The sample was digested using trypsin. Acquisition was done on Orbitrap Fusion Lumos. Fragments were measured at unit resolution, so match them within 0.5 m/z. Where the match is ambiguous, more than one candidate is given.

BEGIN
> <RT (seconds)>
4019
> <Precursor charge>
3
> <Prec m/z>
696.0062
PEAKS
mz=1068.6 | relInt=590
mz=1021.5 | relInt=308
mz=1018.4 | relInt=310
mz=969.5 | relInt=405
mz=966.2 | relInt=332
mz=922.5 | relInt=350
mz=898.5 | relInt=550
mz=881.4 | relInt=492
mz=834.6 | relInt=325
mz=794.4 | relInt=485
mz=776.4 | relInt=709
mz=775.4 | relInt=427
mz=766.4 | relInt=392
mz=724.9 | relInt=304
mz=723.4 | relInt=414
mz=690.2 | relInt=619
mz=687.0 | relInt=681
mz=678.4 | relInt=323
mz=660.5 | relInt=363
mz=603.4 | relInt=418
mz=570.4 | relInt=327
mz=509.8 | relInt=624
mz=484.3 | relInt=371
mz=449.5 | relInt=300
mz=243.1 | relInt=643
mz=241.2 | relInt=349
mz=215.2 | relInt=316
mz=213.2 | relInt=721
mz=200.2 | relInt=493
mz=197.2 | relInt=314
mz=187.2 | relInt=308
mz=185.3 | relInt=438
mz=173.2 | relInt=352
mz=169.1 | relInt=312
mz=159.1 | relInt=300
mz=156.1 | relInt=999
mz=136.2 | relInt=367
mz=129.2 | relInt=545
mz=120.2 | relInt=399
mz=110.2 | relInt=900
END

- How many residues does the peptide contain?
  18 residues in total.

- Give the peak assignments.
    110.2 imm H
  120.2 imm F
  129.2 a1
  156.1 y1
  243.1 y2
  449.5 b8 2+
  570.4 b5
  603.4 b11 2+
  660.5 b12 2+
  690.2 precursor-H2O 3+
  724.9 b13 2+
  766.4 b7-NH3 or b14-H2O 2+
  775.4 b14 2+
  794.4 y14 2+
  881.4 y7
  898.5 b8
  922.5 b16 2+
  966.2 b17 2+
  969.5 b9
  1018.4 y8
  1068.6 b10

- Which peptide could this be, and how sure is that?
  RLTQAVNDAVHNETFFSH [very strong, 99%]